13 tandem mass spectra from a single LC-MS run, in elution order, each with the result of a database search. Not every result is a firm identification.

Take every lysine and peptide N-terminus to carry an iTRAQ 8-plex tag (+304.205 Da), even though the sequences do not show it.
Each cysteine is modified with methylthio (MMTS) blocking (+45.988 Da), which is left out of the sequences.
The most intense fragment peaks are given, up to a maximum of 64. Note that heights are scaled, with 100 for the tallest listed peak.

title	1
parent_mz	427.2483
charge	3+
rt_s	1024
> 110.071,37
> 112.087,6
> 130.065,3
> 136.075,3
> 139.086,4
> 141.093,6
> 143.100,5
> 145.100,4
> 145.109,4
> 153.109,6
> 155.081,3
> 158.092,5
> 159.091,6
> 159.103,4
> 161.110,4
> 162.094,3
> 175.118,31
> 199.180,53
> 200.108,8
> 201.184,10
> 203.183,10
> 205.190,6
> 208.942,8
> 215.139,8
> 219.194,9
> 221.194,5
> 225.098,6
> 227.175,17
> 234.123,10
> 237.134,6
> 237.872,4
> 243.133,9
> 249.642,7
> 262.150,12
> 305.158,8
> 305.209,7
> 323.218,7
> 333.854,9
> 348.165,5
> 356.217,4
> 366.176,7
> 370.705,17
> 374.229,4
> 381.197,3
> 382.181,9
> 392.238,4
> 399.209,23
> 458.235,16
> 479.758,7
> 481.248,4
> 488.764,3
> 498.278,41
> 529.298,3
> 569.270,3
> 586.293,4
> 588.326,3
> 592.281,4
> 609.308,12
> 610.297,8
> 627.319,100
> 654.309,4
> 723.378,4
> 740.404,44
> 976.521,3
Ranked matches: unassigned

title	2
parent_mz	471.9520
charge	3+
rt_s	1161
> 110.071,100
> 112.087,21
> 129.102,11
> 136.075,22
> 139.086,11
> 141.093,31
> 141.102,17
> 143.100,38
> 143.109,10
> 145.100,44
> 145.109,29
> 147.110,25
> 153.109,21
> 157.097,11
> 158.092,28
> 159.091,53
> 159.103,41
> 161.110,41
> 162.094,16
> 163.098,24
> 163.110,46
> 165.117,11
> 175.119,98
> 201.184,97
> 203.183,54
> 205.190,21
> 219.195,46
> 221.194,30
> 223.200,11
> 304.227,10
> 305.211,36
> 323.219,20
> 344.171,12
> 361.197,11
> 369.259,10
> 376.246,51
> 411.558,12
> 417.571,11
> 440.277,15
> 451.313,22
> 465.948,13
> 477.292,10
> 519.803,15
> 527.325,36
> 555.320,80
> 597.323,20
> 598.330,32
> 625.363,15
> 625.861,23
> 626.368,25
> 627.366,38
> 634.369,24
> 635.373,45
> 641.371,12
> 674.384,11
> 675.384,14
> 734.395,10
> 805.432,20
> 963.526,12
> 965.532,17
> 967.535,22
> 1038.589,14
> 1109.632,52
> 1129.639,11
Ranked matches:
  ATSGKWR (45%)
Annotation: {"112.087": "immonium R-NH3", "158.092": "y1-NH3", "159.091": "immonium W", "175.119": "y1", "305.211": "whole tag", "344.171": "y2-NH3", "361.197": "y2", "376.246": "b1", "465.948": "prec-H2O+++", "477.292": "b2", "519.803": "y6++", "527.325": "b5++", "1038.589": "y6"}

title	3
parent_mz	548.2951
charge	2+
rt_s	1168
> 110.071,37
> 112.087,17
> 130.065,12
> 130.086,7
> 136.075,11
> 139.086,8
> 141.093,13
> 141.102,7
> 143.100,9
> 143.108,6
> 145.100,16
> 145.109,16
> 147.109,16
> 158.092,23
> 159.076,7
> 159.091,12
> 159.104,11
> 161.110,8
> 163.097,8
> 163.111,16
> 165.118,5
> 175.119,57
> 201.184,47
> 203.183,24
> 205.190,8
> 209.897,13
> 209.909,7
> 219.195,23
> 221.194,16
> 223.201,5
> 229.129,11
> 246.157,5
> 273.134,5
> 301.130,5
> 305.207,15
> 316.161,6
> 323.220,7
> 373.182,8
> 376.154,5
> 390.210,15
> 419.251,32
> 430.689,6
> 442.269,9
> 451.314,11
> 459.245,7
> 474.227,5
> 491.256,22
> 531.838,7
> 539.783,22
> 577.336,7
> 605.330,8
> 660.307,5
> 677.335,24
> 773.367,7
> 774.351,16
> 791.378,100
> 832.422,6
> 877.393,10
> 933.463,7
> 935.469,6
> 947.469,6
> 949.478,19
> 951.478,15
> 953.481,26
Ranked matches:
  NWTGSAR (65%)
Annotation: {"112.087": "immonium R-NH3", "158.092": "y1-NH3", "159.091": "immonium W", "175.119": "y1", "229.129": "y2-NH3", "246.157": "y2", "316.161": "y3-NH3", "373.182": "y4-NH3", "390.210": "y4", "419.251": "b1", "474.227": "y5-NH3", "491.256": "y5", "539.783": "prec-NH3++", "577.336": "a2", "605.330": "b2", "660.307": "y6-NH3", "677.335": "y6", "832.422": "b5-H2O"}

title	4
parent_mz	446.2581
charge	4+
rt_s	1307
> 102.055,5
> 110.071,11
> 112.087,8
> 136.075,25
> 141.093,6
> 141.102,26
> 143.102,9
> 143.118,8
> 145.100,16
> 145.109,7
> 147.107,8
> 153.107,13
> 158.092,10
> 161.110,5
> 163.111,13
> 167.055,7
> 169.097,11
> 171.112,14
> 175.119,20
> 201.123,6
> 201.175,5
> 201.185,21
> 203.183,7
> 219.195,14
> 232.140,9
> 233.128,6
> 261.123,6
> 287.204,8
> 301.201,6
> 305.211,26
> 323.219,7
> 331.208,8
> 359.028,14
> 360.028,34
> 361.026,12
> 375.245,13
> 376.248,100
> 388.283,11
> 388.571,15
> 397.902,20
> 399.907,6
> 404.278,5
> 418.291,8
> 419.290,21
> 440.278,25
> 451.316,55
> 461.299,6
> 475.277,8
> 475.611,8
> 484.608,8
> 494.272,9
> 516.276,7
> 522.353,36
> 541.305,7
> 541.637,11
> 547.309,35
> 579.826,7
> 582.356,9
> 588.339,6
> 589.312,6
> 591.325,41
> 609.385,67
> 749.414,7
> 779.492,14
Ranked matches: no peptide assigned

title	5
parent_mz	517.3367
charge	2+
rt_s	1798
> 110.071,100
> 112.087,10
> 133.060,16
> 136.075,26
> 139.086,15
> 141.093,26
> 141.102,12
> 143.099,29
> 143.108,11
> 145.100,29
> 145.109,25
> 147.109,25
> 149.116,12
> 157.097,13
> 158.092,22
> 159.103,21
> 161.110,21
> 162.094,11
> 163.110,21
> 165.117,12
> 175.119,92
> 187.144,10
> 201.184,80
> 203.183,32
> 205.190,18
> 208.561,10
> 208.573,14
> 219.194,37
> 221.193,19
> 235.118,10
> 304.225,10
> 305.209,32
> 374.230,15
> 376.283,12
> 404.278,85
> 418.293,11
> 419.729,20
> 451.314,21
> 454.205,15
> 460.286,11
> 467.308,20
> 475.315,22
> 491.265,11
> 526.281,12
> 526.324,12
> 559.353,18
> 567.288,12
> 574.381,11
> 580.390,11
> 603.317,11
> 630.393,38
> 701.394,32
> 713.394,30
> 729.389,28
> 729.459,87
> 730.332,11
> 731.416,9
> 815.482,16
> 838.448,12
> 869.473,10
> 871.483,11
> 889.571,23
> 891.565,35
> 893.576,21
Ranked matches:
  VAVATIR (25%)
  VAVALTR (10%)
  VVATALR (5%)
Annotation (best match): {"112.087": "immonium R-NH3", "158.092": "y1-NH3", "175.119": "y1", "305.209": "whole tag", "376.283": "a1", "404.278": "b1", "460.286": "y4", "475.315": "b2", "559.353": "y5", "574.381": "b3", "630.393": "y6"}

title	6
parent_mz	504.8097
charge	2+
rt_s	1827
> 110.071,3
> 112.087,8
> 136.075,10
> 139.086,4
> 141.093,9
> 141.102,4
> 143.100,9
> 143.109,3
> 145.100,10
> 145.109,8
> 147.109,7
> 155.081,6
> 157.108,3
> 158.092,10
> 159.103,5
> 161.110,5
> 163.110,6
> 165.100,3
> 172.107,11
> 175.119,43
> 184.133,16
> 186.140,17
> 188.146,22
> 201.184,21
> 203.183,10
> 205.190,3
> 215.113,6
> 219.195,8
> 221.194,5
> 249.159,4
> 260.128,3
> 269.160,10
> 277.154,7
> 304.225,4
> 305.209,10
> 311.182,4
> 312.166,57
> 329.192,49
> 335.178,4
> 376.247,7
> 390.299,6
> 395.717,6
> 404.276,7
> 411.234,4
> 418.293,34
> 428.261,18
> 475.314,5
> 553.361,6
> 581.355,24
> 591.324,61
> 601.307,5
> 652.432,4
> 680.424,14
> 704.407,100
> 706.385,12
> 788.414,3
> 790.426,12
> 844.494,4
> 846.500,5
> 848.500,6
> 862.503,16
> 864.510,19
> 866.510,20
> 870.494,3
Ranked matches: none found

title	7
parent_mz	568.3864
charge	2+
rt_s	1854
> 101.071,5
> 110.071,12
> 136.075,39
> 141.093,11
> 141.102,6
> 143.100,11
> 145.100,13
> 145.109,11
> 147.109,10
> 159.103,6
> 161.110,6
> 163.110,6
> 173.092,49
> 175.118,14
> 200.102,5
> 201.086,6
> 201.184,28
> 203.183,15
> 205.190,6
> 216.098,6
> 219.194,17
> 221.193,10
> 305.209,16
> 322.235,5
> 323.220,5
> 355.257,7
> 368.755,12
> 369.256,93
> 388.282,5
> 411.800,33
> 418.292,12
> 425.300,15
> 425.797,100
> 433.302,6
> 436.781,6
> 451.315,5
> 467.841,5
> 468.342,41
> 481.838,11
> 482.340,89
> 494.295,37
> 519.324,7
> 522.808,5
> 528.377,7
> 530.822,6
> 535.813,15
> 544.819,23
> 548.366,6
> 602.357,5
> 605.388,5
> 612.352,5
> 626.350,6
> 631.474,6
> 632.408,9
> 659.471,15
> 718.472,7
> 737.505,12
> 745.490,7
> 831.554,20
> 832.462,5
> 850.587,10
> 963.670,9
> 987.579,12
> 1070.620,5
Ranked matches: unknown

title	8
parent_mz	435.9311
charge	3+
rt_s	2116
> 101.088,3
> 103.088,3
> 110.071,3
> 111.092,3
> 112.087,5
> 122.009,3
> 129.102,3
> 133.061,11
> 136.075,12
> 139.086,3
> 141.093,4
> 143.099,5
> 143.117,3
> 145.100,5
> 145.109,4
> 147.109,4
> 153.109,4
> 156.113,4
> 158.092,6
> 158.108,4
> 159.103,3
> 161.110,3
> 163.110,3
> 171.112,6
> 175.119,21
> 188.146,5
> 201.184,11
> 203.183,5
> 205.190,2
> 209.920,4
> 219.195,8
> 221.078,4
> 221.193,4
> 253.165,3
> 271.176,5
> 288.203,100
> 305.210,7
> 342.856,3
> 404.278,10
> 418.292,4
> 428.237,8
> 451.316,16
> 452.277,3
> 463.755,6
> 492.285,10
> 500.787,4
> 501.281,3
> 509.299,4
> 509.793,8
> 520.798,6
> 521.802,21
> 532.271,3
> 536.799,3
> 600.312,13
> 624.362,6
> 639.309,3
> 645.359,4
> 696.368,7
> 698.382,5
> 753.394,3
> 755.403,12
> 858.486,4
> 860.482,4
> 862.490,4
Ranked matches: unassigned

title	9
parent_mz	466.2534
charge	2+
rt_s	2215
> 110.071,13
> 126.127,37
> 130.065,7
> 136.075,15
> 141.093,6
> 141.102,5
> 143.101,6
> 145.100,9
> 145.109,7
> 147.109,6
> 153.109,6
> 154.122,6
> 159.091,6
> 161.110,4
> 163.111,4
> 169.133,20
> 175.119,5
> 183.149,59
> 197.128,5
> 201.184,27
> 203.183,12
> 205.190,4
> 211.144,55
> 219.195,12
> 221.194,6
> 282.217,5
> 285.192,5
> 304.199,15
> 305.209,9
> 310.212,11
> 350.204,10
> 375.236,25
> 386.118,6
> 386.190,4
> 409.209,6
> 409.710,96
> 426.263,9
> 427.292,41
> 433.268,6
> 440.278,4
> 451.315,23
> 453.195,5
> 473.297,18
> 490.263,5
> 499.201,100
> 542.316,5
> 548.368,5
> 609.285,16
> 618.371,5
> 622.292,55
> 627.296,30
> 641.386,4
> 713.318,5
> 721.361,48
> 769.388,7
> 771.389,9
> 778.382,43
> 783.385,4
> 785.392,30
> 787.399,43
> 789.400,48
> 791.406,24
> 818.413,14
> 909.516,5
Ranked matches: unknown

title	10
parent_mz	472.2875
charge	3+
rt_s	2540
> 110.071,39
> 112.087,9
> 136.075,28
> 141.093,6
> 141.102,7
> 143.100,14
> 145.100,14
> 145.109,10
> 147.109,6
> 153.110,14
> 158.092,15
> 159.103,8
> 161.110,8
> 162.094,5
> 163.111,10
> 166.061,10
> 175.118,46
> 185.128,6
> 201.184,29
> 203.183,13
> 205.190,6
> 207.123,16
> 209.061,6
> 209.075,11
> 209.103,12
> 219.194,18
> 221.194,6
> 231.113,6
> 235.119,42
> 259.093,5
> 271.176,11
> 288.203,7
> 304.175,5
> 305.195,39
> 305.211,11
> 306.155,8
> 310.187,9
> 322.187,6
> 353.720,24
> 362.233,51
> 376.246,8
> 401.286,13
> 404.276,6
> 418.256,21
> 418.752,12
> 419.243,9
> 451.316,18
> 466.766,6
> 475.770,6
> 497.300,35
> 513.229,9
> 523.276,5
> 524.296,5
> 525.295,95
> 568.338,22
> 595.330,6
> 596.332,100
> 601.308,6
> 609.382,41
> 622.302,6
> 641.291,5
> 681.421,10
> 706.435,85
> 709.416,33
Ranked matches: not identified

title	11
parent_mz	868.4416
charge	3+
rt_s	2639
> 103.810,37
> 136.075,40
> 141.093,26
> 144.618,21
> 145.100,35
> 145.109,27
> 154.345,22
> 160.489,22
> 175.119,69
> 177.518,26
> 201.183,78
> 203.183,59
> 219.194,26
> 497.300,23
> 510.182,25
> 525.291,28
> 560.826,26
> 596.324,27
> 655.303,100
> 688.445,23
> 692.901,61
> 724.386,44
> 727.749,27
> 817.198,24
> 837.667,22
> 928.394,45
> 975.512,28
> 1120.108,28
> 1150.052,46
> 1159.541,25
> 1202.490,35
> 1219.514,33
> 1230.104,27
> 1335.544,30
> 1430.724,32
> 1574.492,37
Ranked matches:
  GYAQKLDQYGTDYTSER (90%)
Annotation: {"136.075": "immonium Y", "175.119": "y1", "497.300": "a2", "525.291": "b2", "596.324": "b3", "655.303": "y5", "692.901": "b7++", "724.386": "b4", "928.394": "y8", "1202.490": "y10-NH3", "1219.514": "y10"}

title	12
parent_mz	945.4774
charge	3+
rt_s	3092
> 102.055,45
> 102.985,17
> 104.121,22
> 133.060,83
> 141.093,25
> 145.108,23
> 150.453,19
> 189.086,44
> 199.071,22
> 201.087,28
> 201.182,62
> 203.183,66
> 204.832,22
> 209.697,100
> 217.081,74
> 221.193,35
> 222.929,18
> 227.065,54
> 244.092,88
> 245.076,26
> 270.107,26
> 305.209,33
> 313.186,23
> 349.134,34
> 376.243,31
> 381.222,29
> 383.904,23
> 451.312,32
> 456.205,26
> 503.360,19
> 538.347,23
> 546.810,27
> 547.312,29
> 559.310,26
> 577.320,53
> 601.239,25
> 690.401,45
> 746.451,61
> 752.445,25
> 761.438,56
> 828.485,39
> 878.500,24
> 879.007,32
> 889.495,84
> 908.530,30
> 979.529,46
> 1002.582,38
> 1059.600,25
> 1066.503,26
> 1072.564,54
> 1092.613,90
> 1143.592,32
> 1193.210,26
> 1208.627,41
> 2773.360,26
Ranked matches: none found

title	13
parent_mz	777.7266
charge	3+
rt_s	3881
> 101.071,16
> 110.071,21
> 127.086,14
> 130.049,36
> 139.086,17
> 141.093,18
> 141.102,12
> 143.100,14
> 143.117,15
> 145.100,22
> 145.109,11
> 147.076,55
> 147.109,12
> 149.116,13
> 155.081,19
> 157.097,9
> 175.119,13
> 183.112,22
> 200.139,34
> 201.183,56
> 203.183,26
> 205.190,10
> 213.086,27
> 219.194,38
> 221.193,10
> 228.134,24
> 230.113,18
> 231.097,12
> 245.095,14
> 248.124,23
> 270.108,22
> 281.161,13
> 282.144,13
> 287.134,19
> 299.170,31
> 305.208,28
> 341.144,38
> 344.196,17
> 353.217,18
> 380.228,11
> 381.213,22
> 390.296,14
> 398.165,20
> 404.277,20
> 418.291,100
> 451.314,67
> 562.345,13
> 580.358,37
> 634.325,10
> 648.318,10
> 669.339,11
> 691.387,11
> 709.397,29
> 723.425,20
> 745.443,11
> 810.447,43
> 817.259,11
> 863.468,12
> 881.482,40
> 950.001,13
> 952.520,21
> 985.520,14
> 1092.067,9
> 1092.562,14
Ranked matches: none found

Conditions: The sample is from Triticum aestivum. Near-isogenic wheat lines differing at the drought tolerance QTL qDSI.4B.1 on chromosome 4BS (tolerant versus susceptible isolines) were grown under well-watered or drought stress conditions, and flag leaves were sampled 7 days after anthesis. Leaf proteomes were compared by iTRAQ 8-plex labelling to find proteins behind the tolerance, with three biological replicates. Conditions of this sample: strain: near-isogenic line pair qDSI.4B.1-8; material: flag leaf; time: 7 days after anthesis; fraction: 8. enzyme=trypsin. Spectra from Q Exactive HF.